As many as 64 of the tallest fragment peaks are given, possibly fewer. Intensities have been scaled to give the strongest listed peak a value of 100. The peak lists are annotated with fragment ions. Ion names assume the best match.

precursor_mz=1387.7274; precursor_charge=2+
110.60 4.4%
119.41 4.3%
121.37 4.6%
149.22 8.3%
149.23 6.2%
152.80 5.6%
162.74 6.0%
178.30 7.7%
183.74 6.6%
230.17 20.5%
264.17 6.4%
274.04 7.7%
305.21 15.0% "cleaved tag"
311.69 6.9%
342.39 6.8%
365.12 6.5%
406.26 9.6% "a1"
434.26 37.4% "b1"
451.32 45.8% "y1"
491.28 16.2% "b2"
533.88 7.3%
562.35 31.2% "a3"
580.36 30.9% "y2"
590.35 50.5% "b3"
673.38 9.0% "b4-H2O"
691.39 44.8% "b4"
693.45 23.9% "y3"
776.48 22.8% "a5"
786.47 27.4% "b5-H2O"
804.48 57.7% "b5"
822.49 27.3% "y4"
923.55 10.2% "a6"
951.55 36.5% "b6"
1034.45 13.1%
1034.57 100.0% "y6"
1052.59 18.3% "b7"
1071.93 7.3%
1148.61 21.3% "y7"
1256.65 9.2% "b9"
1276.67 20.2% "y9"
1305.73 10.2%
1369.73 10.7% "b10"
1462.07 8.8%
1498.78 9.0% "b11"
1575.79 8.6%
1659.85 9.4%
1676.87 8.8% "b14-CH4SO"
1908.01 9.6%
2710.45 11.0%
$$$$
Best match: (+304.21)-EGVTIFTM(+15.99)GIEGANPDELEK(+304.21)
Match confidence: secure
Modified residues: a TMTpro tag on the N-terminus, oxidation on M8 and a TMTpro tag on K20 | Formula: C109[13C]14H198N24[15N]4O41S | Theoretical neutral mass: 2773.4341 Da | Explained intensity: 78% | Cleavages seen: 16 of 19 | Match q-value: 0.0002 | Source protein: Collagen alpha-6(VI) chain (Col6a6, Q8C6K9) | Precursor neutral mass: 2773.440 Da

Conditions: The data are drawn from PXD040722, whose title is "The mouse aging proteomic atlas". The sample originates from Mus musculus. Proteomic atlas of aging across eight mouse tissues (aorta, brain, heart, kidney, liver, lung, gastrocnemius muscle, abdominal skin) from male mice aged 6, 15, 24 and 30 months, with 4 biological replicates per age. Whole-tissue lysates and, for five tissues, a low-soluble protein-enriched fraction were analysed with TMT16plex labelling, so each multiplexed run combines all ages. Sample conditions: strain: C57BL/6J; genotype: wild type; mixed in run: ages 6, 15, 24 and 30 months. Digestion protease: trypsin. Measured on Orbitrap Fusion Lumos.